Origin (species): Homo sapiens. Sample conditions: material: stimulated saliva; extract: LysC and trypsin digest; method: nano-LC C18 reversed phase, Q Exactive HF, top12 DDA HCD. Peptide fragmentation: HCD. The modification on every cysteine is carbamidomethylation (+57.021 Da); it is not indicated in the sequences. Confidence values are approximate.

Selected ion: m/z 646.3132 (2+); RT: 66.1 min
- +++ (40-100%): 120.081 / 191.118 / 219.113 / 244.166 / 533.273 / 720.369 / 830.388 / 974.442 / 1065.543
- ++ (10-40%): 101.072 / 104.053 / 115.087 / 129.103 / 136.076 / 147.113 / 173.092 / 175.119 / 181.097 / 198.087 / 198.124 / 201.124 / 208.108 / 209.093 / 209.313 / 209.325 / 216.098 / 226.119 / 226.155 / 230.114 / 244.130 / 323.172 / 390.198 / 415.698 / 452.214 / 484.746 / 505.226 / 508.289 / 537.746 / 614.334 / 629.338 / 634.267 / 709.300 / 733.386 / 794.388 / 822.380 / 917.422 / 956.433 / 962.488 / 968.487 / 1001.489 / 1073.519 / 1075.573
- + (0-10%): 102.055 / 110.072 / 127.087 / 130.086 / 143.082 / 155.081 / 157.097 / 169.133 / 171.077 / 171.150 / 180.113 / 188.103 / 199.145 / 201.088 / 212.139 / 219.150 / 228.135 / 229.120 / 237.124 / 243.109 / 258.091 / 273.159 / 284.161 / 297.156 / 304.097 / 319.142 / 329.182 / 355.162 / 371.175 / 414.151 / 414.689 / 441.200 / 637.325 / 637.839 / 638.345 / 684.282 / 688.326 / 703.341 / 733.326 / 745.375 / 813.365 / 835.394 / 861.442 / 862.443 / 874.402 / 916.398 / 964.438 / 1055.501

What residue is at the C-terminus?
Lysine (K)

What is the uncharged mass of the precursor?
That works out to 1290.612 Da: (m/z − 1.00728) × 2.

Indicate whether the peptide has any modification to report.
No.

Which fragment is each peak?
102.06 is immonium E, 120.08 is immonium F, 129.10 is y1-18, 130.09 is y1-17, 147.11 is y1, 191.12 is a2, 219.11 is b2, 226.12 is internal-VGS-18, 244.13 is internal-VGS, 284.16 is internal-SPV, 390.20 is y3, 415.70 is y7^2, 441.20 is internal-PVED, 505.23 is y4, 634.27 is y5, 684.28 is internal-PVEDNE, 813.37 is y7-17, 830.39 is y7, 917.42 is y8, 956.43 is y9-18, 974.44 is y9, 1055.50 is y10-18, 1073.52 is y10

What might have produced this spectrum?
AFVGSPVEDNEK [0.99]
Probable second peptide in the scan: NTLTQTTENLR/2 at m/z 645.84, with 175.12 is y1, 216.10 is b2, 329.18 is b3, 733.39 is y6, 861.44 is y7, 962.49 is y8, 1075.57 is y9